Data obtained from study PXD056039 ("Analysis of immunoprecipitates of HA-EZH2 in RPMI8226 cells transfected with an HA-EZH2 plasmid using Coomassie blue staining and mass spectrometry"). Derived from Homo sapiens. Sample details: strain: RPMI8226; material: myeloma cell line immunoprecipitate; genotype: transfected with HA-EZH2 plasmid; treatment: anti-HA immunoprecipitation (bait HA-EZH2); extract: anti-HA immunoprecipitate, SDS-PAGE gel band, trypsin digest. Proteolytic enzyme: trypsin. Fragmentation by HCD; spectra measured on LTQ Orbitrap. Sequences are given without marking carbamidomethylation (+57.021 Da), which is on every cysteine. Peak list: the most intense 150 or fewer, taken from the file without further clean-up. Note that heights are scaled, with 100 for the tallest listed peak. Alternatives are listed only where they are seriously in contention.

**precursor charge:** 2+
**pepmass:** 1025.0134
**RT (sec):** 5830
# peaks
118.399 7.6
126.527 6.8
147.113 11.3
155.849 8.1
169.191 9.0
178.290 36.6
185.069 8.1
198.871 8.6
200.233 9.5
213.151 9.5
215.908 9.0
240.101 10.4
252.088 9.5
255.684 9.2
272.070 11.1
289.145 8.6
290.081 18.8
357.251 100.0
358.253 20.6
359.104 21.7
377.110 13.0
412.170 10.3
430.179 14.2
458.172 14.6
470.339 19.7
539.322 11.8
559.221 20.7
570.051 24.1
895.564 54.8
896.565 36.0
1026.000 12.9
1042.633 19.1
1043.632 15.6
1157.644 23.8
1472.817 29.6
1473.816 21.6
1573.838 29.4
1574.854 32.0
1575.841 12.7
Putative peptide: ECSVTSDLDFPTQVIPLK
Reliability: 99%
Mods: only the fixed ones
Elemental formula: C90H145N21O31S
Monoisotopic mass: 2048.0136 Da
Explained intensity: 70%
Protein: Histone-lysine N-methyltransferase EZH2 (EZH2, Q15910)
Protein positions: 82-99
Residues whose order the peaks leave open: E1-C2, S6-L8, P11-V14, P16-L17
Assigned peaks: y1 at 147.11, y3 at 357.25, y4 at 470.34, y8 at 895.56, y9 at 1042.63, y10 at 1157.64, y13 at 1472.82, y14 at 1573.84, b2 at 290.08, b3 at 377.11, b2-H2O at 272.07, b3-H2O at 359.10, b4-H2O at 458.17, b5-H2O at 559.22, internal-PTQVI at 539.32, y3 isotope at 358.25, y8 isotope at 896.57, y9 isotope at 1043.63, y13 isotope at 1473.82, y14 isotope at 1574.85